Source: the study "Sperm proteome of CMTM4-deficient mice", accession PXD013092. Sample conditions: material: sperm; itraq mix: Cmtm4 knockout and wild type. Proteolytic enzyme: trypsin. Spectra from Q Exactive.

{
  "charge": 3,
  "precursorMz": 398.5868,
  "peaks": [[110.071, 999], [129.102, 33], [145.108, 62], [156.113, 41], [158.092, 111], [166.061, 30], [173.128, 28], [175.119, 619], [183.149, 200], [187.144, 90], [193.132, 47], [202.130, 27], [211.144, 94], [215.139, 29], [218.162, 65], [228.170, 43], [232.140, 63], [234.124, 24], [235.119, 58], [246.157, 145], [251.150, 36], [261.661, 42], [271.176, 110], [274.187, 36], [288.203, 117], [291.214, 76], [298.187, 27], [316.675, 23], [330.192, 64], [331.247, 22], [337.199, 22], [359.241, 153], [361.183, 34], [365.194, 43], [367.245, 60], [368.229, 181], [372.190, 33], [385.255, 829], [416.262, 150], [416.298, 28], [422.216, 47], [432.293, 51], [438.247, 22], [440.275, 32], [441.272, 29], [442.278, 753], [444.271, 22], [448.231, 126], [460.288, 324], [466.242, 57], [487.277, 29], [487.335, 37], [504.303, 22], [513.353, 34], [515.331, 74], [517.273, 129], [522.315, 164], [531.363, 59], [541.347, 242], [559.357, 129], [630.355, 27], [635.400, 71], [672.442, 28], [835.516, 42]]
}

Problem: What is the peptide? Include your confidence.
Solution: (itraq4)-TLTVLHPLR - confident

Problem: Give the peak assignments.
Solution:
110.071 → immonium H
145.108 → intact tag
158.092 → y1-17
175.119 → y1
183.149 → int(PL-28)
187.144 → int(LT-28)
193.132 → y3^2+
211.144 → int(PL)
215.139 → int(LT)
218.162 → a1
235.119 → int(HP)
246.157 → b1
251.150 → int(LH)
261.661 → y4^2+
271.176 → y2-17
288.203 → y2
331.247 → a2
359.241 → b2
367.245 → y3-18
368.229 → y3-17
385.255 → y3
432.293 → a3
442.278 → b3-18
460.288 → b3
504.303 → y4-18
522.315 → y4
531.363 → a4
541.347 → b4-18
559.357 → b4
635.400 → y5
672.442 → b5
835.516 → y7